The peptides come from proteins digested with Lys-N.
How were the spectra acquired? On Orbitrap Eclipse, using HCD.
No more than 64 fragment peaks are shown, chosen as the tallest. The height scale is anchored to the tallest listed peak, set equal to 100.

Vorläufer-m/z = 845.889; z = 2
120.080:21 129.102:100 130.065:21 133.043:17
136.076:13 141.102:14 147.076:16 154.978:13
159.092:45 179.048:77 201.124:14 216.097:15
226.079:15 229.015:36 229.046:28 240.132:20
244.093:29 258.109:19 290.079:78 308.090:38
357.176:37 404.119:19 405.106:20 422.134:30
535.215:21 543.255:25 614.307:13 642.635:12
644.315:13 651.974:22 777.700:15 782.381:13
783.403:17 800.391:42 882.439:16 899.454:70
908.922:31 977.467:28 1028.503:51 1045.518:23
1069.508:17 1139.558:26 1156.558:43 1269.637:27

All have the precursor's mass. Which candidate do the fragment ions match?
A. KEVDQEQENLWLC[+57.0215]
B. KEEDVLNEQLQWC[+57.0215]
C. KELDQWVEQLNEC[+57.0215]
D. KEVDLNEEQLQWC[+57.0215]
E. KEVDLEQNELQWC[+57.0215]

C, peptide KELDQWVEQLNEC[+57.0215]. Matching the b and y ions to the spectrum gives 1 for A, 2 for B, 10 for C, 2 for D and 2 for E.

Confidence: 99%
Interpreted peaks:
- Imm-C(cam), 133.043
- Imm-W, 159.092
- y1+, 179.048
- int. DQ-CO, 216.097
- b2-H2O+, 240.132
- int. DQ, 244.093
- int. EQ, 258.109
- y2-H2O+, 290.079
- y2+, 308.090
- int. LDQ, 357.176
- y3-H2O+, 404.119
- y3-NH3+, 405.106
- y3+, 422.134
- y4+, 535.215
- int. LDQW, 543.255
- b5+, 614.307
- b6-H2O+, 782.381
- b6+, 800.391
- b7-NH3+, 882.439
- b7+, 899.454
- b8+, 1028.503
- b9+, 1156.558
- b10+, 1269.637